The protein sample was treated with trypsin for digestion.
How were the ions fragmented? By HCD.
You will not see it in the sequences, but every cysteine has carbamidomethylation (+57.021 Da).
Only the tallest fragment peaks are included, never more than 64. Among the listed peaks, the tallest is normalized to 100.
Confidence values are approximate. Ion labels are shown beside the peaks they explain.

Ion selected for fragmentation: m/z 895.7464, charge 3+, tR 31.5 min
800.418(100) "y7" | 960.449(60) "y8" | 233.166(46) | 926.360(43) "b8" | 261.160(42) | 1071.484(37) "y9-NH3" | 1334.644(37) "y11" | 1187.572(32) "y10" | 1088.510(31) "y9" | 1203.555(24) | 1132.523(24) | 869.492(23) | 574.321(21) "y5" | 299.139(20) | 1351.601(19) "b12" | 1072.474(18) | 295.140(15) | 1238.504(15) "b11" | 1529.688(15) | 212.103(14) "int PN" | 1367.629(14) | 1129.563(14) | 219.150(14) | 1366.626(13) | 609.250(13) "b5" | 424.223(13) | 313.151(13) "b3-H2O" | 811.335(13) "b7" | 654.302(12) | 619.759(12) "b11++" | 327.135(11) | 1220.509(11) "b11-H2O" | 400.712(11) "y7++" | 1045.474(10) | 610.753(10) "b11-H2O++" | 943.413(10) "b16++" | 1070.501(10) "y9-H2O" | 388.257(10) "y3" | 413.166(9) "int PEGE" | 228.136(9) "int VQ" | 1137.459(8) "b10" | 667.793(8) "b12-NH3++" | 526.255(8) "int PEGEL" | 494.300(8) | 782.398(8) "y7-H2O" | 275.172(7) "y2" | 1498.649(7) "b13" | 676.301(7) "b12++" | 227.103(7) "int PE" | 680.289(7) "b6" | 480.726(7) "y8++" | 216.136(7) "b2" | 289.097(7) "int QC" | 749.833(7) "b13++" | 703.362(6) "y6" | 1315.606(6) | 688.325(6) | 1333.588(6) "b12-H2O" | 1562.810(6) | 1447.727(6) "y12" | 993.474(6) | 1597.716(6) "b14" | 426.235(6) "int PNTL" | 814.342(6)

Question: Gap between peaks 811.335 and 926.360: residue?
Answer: That is a gap of 115.025, so it matches aspartate (D) (residue mass 115.027).

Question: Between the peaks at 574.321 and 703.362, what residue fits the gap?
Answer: The step is 129.041; glutamate (E) has residue mass 129.043 and matches it.

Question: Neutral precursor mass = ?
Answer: The expression (m/z − 1.00728) × 3 evaluates to 2684.217 Da.

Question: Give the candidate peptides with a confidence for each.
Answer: SKDYDAMDPNTLFVQCPEGELQK
Probability correct: 99%
Probable second peptide in the scan: FIYYASGDSYEYLAK (2+), giving 261.16: b2; 424.22: b3; 494.30: y4; 1132.52: y10; 1203.56: y11; 1366.63: y12; 1529.69: y13